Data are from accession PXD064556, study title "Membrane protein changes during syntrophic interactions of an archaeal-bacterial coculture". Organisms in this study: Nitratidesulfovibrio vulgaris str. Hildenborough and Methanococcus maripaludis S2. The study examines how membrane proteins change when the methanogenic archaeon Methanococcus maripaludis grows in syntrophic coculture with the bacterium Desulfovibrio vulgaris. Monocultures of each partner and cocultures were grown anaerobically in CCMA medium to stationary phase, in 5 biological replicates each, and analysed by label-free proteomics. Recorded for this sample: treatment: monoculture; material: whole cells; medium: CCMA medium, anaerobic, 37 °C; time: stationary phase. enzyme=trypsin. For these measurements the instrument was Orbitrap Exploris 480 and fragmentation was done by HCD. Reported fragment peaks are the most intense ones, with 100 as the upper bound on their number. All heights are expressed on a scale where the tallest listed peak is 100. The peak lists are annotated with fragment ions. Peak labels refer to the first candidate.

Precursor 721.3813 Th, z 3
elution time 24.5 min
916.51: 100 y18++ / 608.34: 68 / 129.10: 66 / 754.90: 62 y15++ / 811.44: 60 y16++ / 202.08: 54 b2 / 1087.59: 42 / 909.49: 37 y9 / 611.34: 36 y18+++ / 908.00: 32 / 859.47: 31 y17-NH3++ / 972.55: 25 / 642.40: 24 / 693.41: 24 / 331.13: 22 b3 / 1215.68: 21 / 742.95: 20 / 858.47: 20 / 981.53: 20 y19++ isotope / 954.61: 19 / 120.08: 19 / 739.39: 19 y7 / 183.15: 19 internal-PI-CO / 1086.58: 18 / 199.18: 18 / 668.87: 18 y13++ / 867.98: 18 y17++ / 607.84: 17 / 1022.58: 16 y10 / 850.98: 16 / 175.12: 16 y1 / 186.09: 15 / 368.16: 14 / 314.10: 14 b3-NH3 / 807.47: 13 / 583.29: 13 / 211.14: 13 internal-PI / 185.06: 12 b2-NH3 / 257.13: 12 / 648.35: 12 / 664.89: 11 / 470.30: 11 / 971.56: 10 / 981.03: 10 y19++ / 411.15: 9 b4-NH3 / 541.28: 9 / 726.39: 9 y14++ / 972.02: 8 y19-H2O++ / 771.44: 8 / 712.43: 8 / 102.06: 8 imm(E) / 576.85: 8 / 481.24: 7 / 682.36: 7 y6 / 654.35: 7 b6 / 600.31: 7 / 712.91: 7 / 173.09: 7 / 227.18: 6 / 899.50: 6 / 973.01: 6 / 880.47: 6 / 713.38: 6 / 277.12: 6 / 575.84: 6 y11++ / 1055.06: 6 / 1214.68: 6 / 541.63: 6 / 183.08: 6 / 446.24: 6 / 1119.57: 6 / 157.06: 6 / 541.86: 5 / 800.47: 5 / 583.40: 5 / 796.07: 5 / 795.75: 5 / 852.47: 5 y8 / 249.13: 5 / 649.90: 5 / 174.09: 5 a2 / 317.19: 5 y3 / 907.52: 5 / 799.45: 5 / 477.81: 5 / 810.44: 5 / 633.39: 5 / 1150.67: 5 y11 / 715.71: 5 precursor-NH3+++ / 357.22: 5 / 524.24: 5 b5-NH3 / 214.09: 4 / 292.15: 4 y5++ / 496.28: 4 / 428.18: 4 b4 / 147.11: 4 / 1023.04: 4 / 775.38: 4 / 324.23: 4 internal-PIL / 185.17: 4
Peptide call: SNEPILGDGEKIGLGVHEAAR
Match probability: 99%
Theoretical neutral mass: 2161.1127 Da | Precursor error: +4.3 ppm | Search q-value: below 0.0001
Further peaks fit a co-eluting peptide: LIKDLSEPVRIGT (2+), giving 227.18 b2, 470.30 b4, 642.40 y6, 771.44 y7, 799.45 b7, 858.47 y8, 971.56 y9, 1086.58 y10, 1214.68 y11